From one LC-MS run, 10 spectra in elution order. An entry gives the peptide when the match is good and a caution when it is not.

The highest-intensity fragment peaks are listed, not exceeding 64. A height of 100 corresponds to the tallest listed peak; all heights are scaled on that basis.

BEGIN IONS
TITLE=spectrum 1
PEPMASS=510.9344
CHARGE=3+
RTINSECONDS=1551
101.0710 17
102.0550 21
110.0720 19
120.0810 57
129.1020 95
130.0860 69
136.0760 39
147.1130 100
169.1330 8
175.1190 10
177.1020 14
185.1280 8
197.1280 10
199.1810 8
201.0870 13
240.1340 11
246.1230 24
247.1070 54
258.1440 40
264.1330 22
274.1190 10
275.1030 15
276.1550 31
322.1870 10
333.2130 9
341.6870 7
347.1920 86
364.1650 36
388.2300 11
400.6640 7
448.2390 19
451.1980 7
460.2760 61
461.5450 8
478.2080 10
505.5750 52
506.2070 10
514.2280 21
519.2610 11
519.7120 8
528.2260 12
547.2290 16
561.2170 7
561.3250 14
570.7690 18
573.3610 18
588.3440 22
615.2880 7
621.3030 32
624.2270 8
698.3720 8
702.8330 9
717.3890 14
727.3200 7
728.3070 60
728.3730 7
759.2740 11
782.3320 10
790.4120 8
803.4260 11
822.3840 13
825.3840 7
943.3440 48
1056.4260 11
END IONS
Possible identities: {"[Formyl]-GYKHTLNQIDSVK": "toss-up", "GYK[Formyl]HTLNQIDSVK": "toss-up", "GYKHT[Formyl]LNQIDSVK": "long shot"}
Positional isomers that this scan does not fully resolve.
From protein: Alpha-2-HS-glycoprotein (AHSG, P12763); Precursor neutral mass: 1529.781 Da
Peaks accounted for, taking the likeliest candidate: [(101.0710, "imm Q"), (110.0720, "imm H"), (129.1020, "y_1-H2O"), (130.0860, "y_1-NH3"), (136.0760, "imm Y"), (147.1130, "y_1"), (333.2130, "y_3"), (448.2390, "y_4"), (561.3250, "y_5"), (615.2880, "b_5"), (728.3730, "b_6"), (803.4260, "y_7"), (825.3840, "b_7-NH3")]

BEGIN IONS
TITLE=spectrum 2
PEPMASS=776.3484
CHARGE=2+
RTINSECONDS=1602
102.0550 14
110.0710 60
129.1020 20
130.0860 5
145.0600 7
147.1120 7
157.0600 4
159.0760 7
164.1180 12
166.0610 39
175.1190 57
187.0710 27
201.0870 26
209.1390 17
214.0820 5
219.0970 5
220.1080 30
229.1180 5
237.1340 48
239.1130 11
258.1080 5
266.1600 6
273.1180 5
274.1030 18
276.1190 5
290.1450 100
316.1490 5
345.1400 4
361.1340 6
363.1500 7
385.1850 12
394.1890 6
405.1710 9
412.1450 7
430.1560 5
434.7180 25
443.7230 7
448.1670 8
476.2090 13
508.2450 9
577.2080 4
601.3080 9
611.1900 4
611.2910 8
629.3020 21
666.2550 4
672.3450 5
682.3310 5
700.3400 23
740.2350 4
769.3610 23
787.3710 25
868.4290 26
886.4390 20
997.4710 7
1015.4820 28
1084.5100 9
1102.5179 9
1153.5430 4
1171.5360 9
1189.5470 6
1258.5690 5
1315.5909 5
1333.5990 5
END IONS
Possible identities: {"HTFSGVASVESSSGEA": "near certain"}
Precursor error: -1.7 ppm; Bond coverage: 10 of 15; From protein: Alpha-2-HS-glycoprotein (AHSG, P12763); Precursor neutral mass: 1550.682 Da; Cleavage: one end was not made by the enzyme
Peaks accounted for: [(102.0550, "imm E"), (110.0710, "imm H"), (145.0600, "SG internal"), (159.0760, "AS internal"), (187.0710, "GE internal"), (201.0870, "y_2-H2O"), (219.0970, "y_2"), (229.1180, "VE internal"), (239.1130, "b_2"), (258.1080, "y_3-H2O"), (274.1030, "SGE internal"), (276.1190, "y_3"), (316.1490, "SVE internal"), (345.1400, "y_4-H2O"), (361.1340, "SSGE internal"), (363.1500, "y_4"), (385.1850, "b_8-H2O^2"), (394.1890, "b_8^2"), (434.7180, "b_9-H2O^2"), (443.7230, "b_9^2"), (508.2450, "b_10^2"), (601.3080, "a_6"), (611.2910, "b_6-H2O"), (629.3020, "b_6"), (666.2550, "y_7"), (672.3450, "a_7"), (682.3310, "b_7-H2O"), (700.3400, "b_7"), (769.3610, "b_8-H2O"), (787.3710, "b_8"), (868.4290, "b_9-H2O"), (886.4390, "b_9"), (997.4710, "b_10-H2O"), (1015.4820, "b_10"), (1084.5100, "b_11-H2O"), (1102.5179, "b_11"), (1171.5360, "b_12-H2O"), (1189.5470, "b_12"), (1258.5690, "b_13-H2O"), (1315.5909, "b_14-H2O"), (1333.5990, "b_14")]

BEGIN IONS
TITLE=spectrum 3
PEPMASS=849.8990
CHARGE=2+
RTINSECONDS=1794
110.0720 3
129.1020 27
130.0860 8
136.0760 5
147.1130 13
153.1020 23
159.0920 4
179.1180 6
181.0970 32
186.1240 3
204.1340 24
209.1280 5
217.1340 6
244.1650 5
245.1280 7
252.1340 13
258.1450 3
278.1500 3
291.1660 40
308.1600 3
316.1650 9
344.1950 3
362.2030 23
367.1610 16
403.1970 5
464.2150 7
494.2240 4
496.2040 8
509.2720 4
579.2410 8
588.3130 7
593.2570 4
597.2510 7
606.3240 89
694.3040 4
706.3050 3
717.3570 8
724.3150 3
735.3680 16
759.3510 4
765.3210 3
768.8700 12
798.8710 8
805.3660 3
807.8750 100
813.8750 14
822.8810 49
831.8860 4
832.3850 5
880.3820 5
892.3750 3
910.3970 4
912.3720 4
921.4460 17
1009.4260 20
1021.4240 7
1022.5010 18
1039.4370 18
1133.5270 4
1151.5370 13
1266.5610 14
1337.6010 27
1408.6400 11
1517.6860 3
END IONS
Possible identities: {"K[Hex]AADETWEPFASGK": "very likely"}
Precursor error: +2.9 ppm; Bond coverage: 11 of 13; From protein: Transthyretin (TTR, O46375); Precursor neutral mass: 1697.783 Da
Peaks accounted for: [(129.1020, "y_1-H2O"), (130.0860, "y_1-NH3"), (147.1130, "y_1"), (159.0920, "imm W"), (186.1240, "y_2-H2O"), (204.1340, "y_2"), (217.1340, "PF-CO internal"), (245.1280, "PF internal"), (291.1660, "y_3"), (316.1650, "PFA internal"), (344.1950, "y_4-H2O"), (362.2030, "y_4"), (403.1970, "PFAS internal"), (509.2720, "y_5"), (588.3130, "y_6-H2O"), (606.3240, "y_6"), (717.3570, "y_7-H2O"), (735.3680, "y_7"), (921.4460, "y_8"), (1022.5010, "y_9"), (1133.5270, "y_10-H2O"), (1151.5370, "y_10"), (1266.5610, "y_11"), (1337.6010, "b_10")]

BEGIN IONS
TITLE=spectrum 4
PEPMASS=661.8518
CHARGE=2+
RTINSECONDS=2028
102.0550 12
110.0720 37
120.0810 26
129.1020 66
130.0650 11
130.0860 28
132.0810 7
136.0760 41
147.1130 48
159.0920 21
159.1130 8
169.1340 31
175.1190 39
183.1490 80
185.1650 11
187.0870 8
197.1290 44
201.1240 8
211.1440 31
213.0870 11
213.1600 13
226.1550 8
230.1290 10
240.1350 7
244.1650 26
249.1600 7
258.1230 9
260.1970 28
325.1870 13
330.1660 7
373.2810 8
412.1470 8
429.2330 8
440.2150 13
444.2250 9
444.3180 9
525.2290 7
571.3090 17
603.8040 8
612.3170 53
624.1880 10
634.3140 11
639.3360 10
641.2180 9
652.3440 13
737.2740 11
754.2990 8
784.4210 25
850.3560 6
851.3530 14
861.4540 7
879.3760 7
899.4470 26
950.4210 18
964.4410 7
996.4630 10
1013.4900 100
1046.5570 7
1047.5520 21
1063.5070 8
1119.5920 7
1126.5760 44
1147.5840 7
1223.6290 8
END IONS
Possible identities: {"VPINDGN[Ammonia-loss]GEAILK": "likely"}
Precursor neutral mass: 1321.689 Da
Peaks accounted for: [(102.0550, "imm E"), (129.1020, "y_1-H2O"), (130.0860, "y_1-NH3"), (147.1130, "y_1"), (169.1340, "a_2"), (183.1490, "PI-CO internal"), (197.1290, "b_2"), (211.1440, "PI internal"), (260.1970, "y_2"), (325.1870, "PIN internal"), (373.2810, "y_3"), (440.2150, "PIND internal"), (444.3180, "y_4"), (603.8040, "y_12-NH3^2"), (612.3170, "y_12^2"), (784.4210, "y_8"), (899.4470, "y_9"), (950.4210, "b_10"), (996.4630, "y_10-NH3"), (1013.4900, "y_10"), (1063.5070, "b_11"), (1126.5760, "y_11"), (1223.6290, "y_12")]

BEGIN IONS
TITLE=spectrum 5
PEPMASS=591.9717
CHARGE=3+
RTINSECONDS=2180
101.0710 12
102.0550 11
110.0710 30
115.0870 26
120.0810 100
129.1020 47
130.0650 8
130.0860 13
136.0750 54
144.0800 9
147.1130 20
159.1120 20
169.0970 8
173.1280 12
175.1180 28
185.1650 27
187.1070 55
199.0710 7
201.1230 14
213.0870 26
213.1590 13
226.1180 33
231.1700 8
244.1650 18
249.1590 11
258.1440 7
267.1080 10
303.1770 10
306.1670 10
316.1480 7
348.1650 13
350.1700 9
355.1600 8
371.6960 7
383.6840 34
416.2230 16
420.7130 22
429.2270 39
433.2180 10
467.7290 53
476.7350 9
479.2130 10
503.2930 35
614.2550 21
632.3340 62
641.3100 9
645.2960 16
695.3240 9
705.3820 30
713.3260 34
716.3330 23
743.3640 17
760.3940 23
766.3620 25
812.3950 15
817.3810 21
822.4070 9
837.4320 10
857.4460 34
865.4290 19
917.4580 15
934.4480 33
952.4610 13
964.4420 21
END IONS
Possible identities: {"LYK[Carboxymethyl]ELPDPQESIQR": "likely"}
Precursor neutral mass: 1772.893 Da
Peaks accounted for: [(101.0710, "imm Q"), (102.0550, "imm E"), (136.0750, "imm Y"), (175.1180, "y_1"), (249.1590, "a_2"), (303.1770, "y_2"), (355.1600, "PQE internal"), (371.6960, "y_6-H2O^2"), (420.7130, "y_7-NH3^2"), (429.2270, "y_7^2"), (479.2130, "YK[Carboxymethyl]E internal"), (503.2930, "y_4"), (632.3340, "y_5"), (705.3820, "b_5"), (743.3640, "y_6-NH3"), (760.3940, "y_6"), (857.4460, "y_7"), (917.4580, "b_7")]

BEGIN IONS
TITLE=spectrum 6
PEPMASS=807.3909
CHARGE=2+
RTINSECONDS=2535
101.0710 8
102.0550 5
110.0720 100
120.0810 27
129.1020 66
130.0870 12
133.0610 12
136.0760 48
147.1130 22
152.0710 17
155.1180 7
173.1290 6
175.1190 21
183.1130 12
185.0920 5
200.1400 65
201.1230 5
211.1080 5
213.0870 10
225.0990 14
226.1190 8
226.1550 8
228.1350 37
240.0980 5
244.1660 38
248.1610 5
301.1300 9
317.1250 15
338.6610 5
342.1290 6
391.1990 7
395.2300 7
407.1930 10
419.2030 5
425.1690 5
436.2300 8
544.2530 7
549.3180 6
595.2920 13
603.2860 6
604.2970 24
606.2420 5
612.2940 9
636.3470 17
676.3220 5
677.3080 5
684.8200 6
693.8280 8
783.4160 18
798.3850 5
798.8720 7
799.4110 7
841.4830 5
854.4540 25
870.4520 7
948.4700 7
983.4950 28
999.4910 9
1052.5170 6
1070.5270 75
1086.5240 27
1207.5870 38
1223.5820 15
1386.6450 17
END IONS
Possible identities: {"NLYH[Oxidation]SEAFSINFR": "likely"}
Precursor neutral mass: 1612.767 Da
Peaks accounted for: [(102.0550, "imm E"), (110.0720, "imm H"), (120.0810, "imm F"), (136.0760, "imm Y"), (173.1290, "SI-CO internal"), (175.1190, "y_1"), (183.1130, "SI-H2O internal"), (200.1400, "a_2"), (201.1230, "SI internal"), (211.1080, "b_2-NH3"), (228.1350, "b_2"), (317.1250, "YH[Oxidation] internal"), (391.1990, "b_3"), (419.2030, "y_3-NH3"), (436.2300, "y_3"), (544.2530, "b_4"), (549.3180, "y_4"), (603.2860, "y_10-H2O^2"), (612.2940, "y_10^2"), (636.3470, "y_5"), (684.8200, "y_11-H2O^2"), (693.8280, "y_11^2"), (783.4160, "y_6"), (798.3850, "precursor-H2O^2"), (798.8720, "precursor-NH3^2"), (854.4540, "y_7"), (983.4950, "y_8"), (1052.5170, "y_9-H2O"), (1070.5270, "y_9"), (1223.5820, "y_10"), (1386.6450, "y_11")]

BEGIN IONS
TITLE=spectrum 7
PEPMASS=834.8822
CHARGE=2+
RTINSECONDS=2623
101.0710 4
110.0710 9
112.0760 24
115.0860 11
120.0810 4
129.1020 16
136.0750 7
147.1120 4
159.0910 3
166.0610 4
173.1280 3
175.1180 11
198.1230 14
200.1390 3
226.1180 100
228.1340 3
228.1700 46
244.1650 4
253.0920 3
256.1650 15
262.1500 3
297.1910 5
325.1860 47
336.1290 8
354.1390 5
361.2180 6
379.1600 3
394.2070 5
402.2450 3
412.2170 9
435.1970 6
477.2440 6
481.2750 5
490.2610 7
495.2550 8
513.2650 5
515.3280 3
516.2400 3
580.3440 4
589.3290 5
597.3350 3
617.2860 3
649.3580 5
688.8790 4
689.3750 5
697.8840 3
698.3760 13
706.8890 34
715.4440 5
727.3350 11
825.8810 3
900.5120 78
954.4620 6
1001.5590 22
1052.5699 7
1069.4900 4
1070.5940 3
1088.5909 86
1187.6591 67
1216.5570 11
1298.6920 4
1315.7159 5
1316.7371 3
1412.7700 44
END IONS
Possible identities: {"HS[Formyl]TVFDNLPNPEDR": "long shot", "[Formyl]-HSTVFDNLPNPEDR": "long shot"}
Positional isomers that this scan does not fully resolve.
Precursor neutral mass: 1667.750 Da
Peaks accounted for, taking the likeliest candidate: [(110.0710, "imm H"), (120.0810, "imm F"), (175.1180, "y_1"), (253.0920, "b_2"), (336.1290, "b_3-H2O"), (354.1390, "b_3"), (435.1970, "b_4-H2O"), (516.2400, "y_4"), (727.3350, "y_6"), (825.8810, "precursor-H2O^2"), (954.4620, "y_8"), (1069.4900, "y_9"), (1216.5570, "y_10")]

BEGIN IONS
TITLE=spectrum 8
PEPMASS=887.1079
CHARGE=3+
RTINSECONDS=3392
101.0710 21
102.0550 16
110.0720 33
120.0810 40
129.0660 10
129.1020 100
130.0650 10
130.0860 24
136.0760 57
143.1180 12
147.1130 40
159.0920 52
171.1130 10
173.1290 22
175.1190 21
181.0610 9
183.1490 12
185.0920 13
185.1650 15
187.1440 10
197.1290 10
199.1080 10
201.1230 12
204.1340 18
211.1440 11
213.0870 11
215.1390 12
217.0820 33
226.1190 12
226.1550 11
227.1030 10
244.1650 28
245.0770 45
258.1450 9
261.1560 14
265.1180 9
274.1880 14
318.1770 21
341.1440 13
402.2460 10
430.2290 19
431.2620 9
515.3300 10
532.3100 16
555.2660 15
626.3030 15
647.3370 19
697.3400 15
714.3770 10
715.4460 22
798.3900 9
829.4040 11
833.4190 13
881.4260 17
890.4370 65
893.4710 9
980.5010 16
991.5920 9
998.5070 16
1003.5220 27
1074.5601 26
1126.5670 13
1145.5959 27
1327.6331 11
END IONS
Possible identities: {"AQFHAAATTVQGSGWAALGWDTLGNK isolated at M+1": "near certain"}
Bond coverage: 18 of 25; From protein: Superoxide dismutase [Fe] (sodB, P9WGE7); Precursor neutral mass: 2658.302 Da (M+1 peak)
Peaks accounted for: [(101.0710, "imm Q"), (110.0720, "imm H"), (120.0810, "imm F"), (129.1020, "y_1-H2O"), (130.0860, "y_1-NH3"), (143.1180, "LG-CO internal"), (147.1130, "y_1"), (159.0920, "imm W"), (171.1130, "LG internal"), (173.1290, "TV-CO internal"), (187.1440, "TL-CO internal"), (197.1290, "TL-H2O internal"), (201.1230, "TV internal"), (215.1390, "TL internal"), (217.0820, "DT internal"), (258.1450, "y_5-NH3^2"), (261.1560, "y_2"), (318.1770, "y_3"), (430.2290, "TTVQ internal"), (431.2620, "y_4"), (532.3100, "y_5"), (555.2660, "b_5"), (626.3030, "b_6"), (647.3370, "y_6"), (697.3400, "b_7"), (798.3900, "b_8"), (833.4190, "y_7"), (881.4260, "b_9-H2O"), (890.4370, "y_8"), (980.5010, "b_10-H2O"), (998.5070, "b_10"), (1003.5220, "y_9"), (1074.5601, "y_10"), (1126.5670, "b_11"), (1145.5959, "y_11"), (1327.6331, "b_14")]

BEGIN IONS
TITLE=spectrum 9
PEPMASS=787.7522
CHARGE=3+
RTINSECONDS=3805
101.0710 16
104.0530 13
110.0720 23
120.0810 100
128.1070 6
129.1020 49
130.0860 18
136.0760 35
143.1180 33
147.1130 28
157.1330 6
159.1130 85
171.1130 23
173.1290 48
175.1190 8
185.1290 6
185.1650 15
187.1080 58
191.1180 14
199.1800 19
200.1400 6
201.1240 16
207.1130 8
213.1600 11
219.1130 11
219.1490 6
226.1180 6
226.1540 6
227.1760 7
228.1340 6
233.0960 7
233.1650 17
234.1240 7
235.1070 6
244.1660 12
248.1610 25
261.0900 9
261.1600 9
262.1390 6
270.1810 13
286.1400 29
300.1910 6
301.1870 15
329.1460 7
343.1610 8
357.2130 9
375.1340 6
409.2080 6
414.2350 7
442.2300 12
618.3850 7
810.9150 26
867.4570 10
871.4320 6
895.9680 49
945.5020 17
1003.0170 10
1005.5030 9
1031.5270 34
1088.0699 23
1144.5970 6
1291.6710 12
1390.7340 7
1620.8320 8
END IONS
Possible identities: {"SVLGDVGITEVFSD[Dehydrated]RADLSGITK": "long shot", "SVLGDVGITEVFSDRAD[Dehydrated]LSGITK": "long shot", "SVLGDVGITEVFS[Dehydrated]DRADLSGITK": "long shot"}
Positional isomers that this scan does not fully resolve.
From protein: Alpha-1-antiproteinase (SERPINA1, P34955); Precursor neutral mass: 2360.235 Da
Peaks accounted for, taking the likeliest candidate: [(120.0810, "imm F"), (129.1020, "y_1-H2O"), (130.0860, "y_1-NH3"), (143.1180, "LG-CO internal"), (147.1130, "y_1"), (159.1130, "a_2"), (171.1130, "LG internal"), (185.1650, "VL-CO internal"), (187.1080, "b_2"), (201.1240, "y_4-NH3^2"), (207.1130, "FS-CO internal"), (213.1600, "VL internal"), (235.1070, "FS internal"), (248.1610, "y_2"), (270.1810, "VLG internal"), (286.1400, "LGD internal"), (300.1910, "b_3"), (329.1460, "GDVG internal"), (357.2130, "b_4"), (618.3850, "y_6"), (810.9150, "y_15^2"), (867.4570, "y_16^2"), (895.9680, "y_17^2"), (945.5020, "y_18^2"), (1003.0170, "y_19^2"), (1031.5270, "y_20^2"), (1088.0699, "y_21^2"), (1144.5970, "y_11"), (1291.6710, "y_12"), (1390.7340, "y_13"), (1620.8320, "y_15")]

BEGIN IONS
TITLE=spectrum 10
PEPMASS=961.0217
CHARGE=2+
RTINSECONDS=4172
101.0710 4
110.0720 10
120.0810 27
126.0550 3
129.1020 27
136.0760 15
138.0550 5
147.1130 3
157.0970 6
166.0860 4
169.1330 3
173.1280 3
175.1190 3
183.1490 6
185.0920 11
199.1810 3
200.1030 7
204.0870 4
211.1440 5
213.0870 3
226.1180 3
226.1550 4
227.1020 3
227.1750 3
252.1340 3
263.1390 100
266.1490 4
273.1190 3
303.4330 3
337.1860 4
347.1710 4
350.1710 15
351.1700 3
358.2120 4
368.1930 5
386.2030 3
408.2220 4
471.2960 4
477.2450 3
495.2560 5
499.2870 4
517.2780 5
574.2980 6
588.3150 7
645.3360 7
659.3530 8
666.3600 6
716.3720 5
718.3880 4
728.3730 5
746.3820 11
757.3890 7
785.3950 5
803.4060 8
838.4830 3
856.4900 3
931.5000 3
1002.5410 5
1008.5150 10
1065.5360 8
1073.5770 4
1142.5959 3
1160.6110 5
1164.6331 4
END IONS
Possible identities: {"LLNGTPLFGPPGPPAAASPF": "very likely"}
Precursor error: +7.4 ppm; Bond coverage: 8 of 19; From protein: Inter-alpha-trypsin inhibitor heavy chain H4 (ITIH4, Q3T052); Precursor neutral mass: 1920.029 Da; Cleavage: one end was not made by the enzyme
Peaks accounted for: [(120.0810, "imm F"), (157.0970, "SP-CO internal"), (166.0860, "y_1"), (183.1490, "PL-CO internal"), (185.0920, "SP internal"), (199.1810, "a_2"), (211.1440, "PL internal"), (227.1750, "b_2"), (252.1340, "GPP internal"), (263.1390, "y_2"), (266.1490, "PPA internal"), (273.1190, "NGT internal"), (337.1860, "PPAA internal"), (350.1710, "y_3"), (358.2120, "PLF internal"), (386.2030, "LNGT internal"), (408.2220, "PPAAA internal"), (471.2960, "a_5"), (495.2560, "PPAAAS internal"), (499.2870, "b_5"), (517.2780, "PPGPPA internal"), (757.3890, "y_8"), (838.4830, "b_8-H2O"), (856.4900, "b_8"), (1008.5150, "y_11"), (1065.5360, "y_12"), (1164.6331, "b_12")]

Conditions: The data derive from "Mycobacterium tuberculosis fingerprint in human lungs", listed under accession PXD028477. The study covers Homo sapiens and Mycobacterium tuberculosis H37Rv. EBC lyophilised; 35 µg protein in 5% SDS, TCEP/chloroacetamide, S-Trap trypsin digestion; nanoLC C18 50 cm, 60 min gradient, Q Exactive HF-X DDA top12 HCD; Mascot search against human and M. tuberculosis H37Rv. Sample details: material: exhaled breath condensate; extract: total protein, trypsin digest. Protein cleavage by trypsin. Spectrometer: Q Exactive HF-X.